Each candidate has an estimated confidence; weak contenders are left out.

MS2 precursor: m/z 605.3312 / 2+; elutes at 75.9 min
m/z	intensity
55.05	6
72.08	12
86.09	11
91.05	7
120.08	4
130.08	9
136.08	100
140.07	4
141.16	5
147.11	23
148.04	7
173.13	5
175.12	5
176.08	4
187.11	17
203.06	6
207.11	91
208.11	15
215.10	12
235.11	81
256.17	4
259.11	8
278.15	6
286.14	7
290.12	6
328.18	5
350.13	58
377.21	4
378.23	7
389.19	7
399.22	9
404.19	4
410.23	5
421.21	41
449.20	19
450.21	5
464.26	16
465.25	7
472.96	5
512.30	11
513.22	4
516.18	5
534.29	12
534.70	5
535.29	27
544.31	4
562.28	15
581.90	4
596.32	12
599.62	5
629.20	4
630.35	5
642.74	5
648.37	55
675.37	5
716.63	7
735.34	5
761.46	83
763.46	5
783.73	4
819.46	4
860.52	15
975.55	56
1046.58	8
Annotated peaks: 147.11 (y1 +K); 464.26 (y4 +SMV); 535.29 (y5 +A); 648.37 (y6 +L); 761.46 (y7 +I); 860.52 (y8 +V); 975.55 (y9 +D); 1046.58 (y10 +A); 235.11 (b2 +YA); 350.13 (b3 +D); 449.20 (b4 +V); 562.28 (b5 +I); 675.37 (b6 +L); 130.08 (y1-NH3); 207.11 (a2); 421.21 (a4); 534.29 (a5); 596.32 (parent-H2O++); 187.11 (internal DV-CO); 215.10 (internal DV); 290.12 (internal ASM); 328.18 (internal DVI); 389.19 (internal ASMV); 399.22 (internal ADVI); 72.08 (V immonium); 86.09 (L/I immonium); 136.08 (Y immonium)
Likeliest peptide: YADVILASMVK - very strong
Modifications: none | Theoretical neutral mass: 1208.6475 Da | Precursor mass error: +0.3 ppm | Matched intensity: 79% | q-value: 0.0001 | From protein: ABC transporter (HFX_1477, I3R4M5) | Organism: Haloferax mediterranei | Order taken from the database: S8-V10

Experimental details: The sample originates from Haloferax mediterranei ATCC 33500. Sample details: strain: R-4 (ATCC 33500); material: membrane fraction (detergent micelles); genotype: wild type; treatment: anaerobic with 50 mM nitrate (denitrifying); time: 6 days anaerobic incubation; medium: 20% salt water with 0.5% yeast extract; extract: Triton X-100 solubilised membrane proteins; method: reversed-phase peptide LC, positive ESI QTOF, Auto MS/MS. Proteins were cut into peptides with trypsin. Peptide fragmentation: CID.